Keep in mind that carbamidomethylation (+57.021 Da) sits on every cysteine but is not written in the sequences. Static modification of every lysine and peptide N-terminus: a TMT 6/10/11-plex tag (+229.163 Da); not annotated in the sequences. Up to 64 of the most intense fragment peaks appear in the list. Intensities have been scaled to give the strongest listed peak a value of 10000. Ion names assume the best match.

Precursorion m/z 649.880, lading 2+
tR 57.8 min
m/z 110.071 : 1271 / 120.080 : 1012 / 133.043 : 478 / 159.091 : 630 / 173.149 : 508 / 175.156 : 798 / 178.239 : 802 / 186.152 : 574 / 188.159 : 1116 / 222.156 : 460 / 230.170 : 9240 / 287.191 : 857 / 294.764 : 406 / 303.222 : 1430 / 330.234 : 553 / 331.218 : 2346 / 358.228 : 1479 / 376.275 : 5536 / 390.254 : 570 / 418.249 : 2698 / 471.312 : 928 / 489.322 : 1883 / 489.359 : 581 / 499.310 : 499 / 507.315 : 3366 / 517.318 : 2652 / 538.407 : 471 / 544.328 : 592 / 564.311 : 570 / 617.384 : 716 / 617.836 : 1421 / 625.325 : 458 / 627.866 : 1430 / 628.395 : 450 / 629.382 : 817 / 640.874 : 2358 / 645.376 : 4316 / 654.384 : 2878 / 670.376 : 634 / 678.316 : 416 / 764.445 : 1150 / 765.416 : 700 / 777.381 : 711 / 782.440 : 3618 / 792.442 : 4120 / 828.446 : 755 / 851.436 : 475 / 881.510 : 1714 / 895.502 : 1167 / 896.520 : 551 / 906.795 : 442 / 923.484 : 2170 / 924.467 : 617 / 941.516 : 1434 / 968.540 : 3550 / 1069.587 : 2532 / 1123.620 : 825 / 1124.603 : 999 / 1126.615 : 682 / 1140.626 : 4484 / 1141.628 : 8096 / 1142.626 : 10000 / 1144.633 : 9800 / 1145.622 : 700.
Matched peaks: 230.170: cleaved tag, 330.234: a1, 358.228: b1, 376.275: y1, 471.312: b2, 507.315: y2, 629.382: b4, 640.874: precursor-H2O++, 670.376: y3, 764.445: a5, 792.442: b5, 828.446: y5, 923.484: b6
Assignment: QLSAYMK
Conf.: probable, 95%
Bond coverage: 5 of 6
Protein's organism: Felis catus
Measured neutral mass: 1297.745 Da
Residues whose order the peaks leave open: S3-A4

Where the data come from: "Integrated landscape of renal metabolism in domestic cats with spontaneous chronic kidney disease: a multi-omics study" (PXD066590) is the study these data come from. Organism(s): Felis catus. Recorded for this sample: material: kidney medulla. Cleavage enzyme: trypsin. Tandem mass spectra were obtained on Orbitrap Fusion Lumos.